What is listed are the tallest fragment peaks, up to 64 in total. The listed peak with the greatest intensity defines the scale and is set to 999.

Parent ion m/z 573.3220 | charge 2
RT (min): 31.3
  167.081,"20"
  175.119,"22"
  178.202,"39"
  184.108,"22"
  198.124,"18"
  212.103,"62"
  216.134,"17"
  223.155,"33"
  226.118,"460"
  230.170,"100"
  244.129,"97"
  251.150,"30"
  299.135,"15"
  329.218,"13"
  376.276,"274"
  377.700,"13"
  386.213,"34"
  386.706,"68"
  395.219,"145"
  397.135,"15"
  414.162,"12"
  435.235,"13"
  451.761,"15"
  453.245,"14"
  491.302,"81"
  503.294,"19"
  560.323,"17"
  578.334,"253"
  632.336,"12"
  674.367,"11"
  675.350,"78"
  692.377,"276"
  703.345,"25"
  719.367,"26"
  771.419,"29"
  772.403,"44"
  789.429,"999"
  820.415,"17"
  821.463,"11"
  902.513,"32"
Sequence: GSVLPNSDK[TMT6plex], secure, 99%
PTMs: a TMT 6/10/11-plex tag on K9
Monoisotopic mass: 1144.6291 Da
Mass error: +0.3 ppm
Intensity explained: 90%
Bonds covered: 6 of 8
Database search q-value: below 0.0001
Protein match: Sterol carrier protein 2 (Scp2, P32020)
Residues: 483-491
Taxon: Mus musculus
Residues the ladder does not order: G1-V3
Annotation:
- int. PN-CO, 184.108
- int. PN, 212.103
- a3, 216.134
- b3-H2O, 226.118
- whole tag, 230.170
- b3, 244.129
- int. PNS, 299.135
- y1, 376.276
- y5-H2O++, 386.213
- y5-NH3++, 386.706
- y5++, 395.219
- int. PNSD, 414.162
- y6++, 451.761
- y2, 491.302
- y3-H2O, 560.323
- y3, 578.334
- y4-H2O, 674.367
- y4-NH3, 675.350
- y4, 692.377
- y5-H2O, 771.419
- y5-NH3, 772.403
- y5, 789.429
- y6, 902.513

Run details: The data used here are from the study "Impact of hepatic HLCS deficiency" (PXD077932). The sample was taken from Mus musculus. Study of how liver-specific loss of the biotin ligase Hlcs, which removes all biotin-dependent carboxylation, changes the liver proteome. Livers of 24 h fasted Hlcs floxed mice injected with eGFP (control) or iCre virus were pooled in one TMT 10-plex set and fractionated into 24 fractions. The sample: run type: fraction series; material: liver; genotype: Hlcs floxed; time: 24 h fasted; tmt mix: eGFP-injected control and iCre-injected Hlcs liver knockout; fraction: 24. Protease for the digest: trypsin. Run on Orbitrap Fusion Lumos, fragmented with HCD.